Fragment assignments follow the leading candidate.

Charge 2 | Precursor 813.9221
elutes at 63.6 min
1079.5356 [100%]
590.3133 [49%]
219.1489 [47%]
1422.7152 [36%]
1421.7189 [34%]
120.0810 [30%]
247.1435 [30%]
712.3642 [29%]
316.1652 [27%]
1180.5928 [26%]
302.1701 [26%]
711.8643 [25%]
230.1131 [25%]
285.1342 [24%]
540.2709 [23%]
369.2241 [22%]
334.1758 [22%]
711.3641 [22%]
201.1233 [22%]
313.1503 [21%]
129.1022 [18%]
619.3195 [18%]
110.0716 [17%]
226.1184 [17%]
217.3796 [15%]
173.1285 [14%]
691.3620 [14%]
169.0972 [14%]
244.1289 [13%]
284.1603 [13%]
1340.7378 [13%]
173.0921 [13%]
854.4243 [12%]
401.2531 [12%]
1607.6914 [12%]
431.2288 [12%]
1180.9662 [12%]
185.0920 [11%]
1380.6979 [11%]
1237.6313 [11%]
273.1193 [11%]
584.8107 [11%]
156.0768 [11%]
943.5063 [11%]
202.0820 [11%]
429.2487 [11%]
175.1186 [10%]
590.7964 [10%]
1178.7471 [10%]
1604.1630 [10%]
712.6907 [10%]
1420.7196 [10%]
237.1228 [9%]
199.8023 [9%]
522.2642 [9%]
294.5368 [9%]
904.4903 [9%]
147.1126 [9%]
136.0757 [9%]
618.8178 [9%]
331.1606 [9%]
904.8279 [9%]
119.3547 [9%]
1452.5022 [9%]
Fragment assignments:
120.08,Imm-F
129.10,y1-18
136.08,Imm-Y
147.11,y1
219.15,a2
247.14,b2
284.16,int(SIT-18)
302.17,int(SIT)
316.17,b3-18
334.18,b3
429.25,b4-18
540.27,y10^2+
590.31,y6
590.80,y11^2+
691.36,y7
854.42,y8
1079.54,y10
1180.59,y11
1380.70,y13
First choice: FVSITPQYTPTTSGK
Estimated probability: 99%
Chemical formula: C74H115N17O24
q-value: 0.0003
Protein: Rab GDP dissociation inhibitor (A0A0F7SEH3)
Residues: 390-404
Neutral mass: 1625.830 Da
Order not shown by the fragments: F1-V2, P6-Q7, P10-G14

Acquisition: Sampled organism(s): Phaffia rhodozyma. The study asks how the E3 ubiquitin ligase PTR1 regulates carotenoid, sterol and lipid metabolism in the astaxanthin-producing yeast Xanthophyllomyces dendrorhous. Ubiquitinated peptides from wild-type strain CBS 6938 cells were compared with those from a PTR1-disrupted mutant. Sample details: strain: CBS 6938; material: cells; time: 12 h culture; extract: K-ε-GG ubiquitin remnant peptide enrichment. The peptides come from proteins digested with trypsin. Spectra from Q Exactive HF-X, fragmentation method HCD.